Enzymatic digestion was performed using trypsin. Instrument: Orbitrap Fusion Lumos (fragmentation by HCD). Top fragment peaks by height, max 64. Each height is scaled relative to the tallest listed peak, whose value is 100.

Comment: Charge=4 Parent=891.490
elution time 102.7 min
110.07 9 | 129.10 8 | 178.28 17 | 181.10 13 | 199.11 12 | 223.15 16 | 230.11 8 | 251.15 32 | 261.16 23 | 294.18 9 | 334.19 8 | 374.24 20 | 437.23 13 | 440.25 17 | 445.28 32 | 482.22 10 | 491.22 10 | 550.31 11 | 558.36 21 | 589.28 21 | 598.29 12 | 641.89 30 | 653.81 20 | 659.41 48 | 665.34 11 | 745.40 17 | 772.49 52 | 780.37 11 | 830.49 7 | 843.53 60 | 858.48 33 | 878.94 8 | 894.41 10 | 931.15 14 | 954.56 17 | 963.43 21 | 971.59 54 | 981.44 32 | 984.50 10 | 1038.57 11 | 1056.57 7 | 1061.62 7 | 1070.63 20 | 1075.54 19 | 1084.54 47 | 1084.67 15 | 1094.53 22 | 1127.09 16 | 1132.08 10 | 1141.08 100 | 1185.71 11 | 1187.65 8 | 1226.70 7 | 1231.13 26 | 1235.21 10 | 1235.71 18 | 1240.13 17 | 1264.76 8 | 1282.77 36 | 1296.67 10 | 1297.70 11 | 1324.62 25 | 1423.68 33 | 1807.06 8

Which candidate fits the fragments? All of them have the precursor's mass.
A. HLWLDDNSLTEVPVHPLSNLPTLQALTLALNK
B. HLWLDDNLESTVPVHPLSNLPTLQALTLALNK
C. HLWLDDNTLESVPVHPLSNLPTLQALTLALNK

HLWLDDNSLTEVPVHPLSNLPTLQALTLALNK, listed as A. Matches (b and y ions) = 33 for A, 28 for B and 28 for C.

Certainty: confident, 99%
Marked peaks:
110.07  H immonium
129.10  y1-H2O
181.10  int. PT-H2O
199.11  int. PT
223.15  a2
251.15  b2
261.16  y2
334.19  int. PVH
374.24  y3
437.23  b3
440.25  int. PTLQ
445.28  y4
482.22  b8-H2O(2+)
491.22  b8(2+)
550.31  b4
558.36  y5
589.28  b10-H2O(2+)
598.29  b10(2+)
641.89  y12(2+)
653.81  b11-H2O(2+)
659.41  y6
665.34  b5
772.49  y7
780.37  b6
843.53  y8
878.94  b15(2+)
894.41  b7
931.15  b25(3+)
954.56  y9-NH3
963.43  b8-H2O
971.59  y9
981.44  b8
1061.62  y20-H2O(2+)
1070.63  y20(2+)
1075.54  b19-H2O(2+)
1084.54  b19(2+)
1084.67  y10
1094.53  b9
1132.08  b20-H2O(2+)
1141.08  b20(2+)
1185.71  y11
1226.70  y23-NH3(2+)
1231.13  b22-H2O(2+)
1235.21  y23(2+)
1235.71  y23(2+) iso1
1240.13  b22(2+)
1264.76  y12-H2O
1282.77  y12
1296.67  b23(2+)
1324.62  b11
1423.68  b12
1807.06  y17